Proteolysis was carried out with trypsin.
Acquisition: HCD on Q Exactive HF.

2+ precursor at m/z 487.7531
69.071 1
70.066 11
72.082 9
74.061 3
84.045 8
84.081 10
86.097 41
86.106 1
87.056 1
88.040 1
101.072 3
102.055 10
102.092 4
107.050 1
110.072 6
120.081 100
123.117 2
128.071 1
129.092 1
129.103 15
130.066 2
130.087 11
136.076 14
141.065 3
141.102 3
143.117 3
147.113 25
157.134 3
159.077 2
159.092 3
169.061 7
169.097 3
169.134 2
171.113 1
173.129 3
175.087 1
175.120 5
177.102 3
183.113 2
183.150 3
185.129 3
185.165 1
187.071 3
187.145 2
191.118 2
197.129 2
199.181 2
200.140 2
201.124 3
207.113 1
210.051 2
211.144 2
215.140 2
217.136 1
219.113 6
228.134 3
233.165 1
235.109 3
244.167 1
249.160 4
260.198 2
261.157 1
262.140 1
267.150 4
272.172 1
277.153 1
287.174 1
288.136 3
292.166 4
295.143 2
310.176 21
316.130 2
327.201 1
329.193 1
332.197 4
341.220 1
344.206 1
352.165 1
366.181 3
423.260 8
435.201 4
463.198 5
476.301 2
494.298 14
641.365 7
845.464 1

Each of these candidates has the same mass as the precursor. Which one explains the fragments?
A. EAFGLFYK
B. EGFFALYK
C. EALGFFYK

B = EGFFALYK. b and y ions that find a matching peak: 3 for A, 7 for B and 3 for C.

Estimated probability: 99%
Peak labels:
m/z 84.045: imm. E-H2O
m/z 84.081: imm. K-NH3
m/z 86.097: imm. L/I
m/z 102.055: a1+
m/z 120.081: imm. F
m/z 129.103: y1-H2O+
m/z 130.087: y1-NH3+
m/z 136.076: imm. Y
m/z 147.113: y1+
m/z 157.134: int. AL-CO
m/z 159.077: a2+
m/z 169.061: b2-H2O+
m/z 185.129: int. AL
m/z 187.071: b2+
m/z 191.118: int. FA-CO
m/z 219.113: int. FA
m/z 249.160: int. LY-CO
m/z 267.150: int. FF-CO
m/z 277.153: int. LY
m/z 292.166: y2-H2O+
m/z 295.143: int. FF
m/z 310.176: y2+
m/z 316.130: b3-H2O+
m/z 332.197: int. FAL
m/z 352.165: int. GFF
m/z 366.181: int. FFA
m/z 423.260: y3+
m/z 463.198: b4-H2O+
m/z 494.298: y4+
m/z 641.365: y5+
m/z 845.464: y7+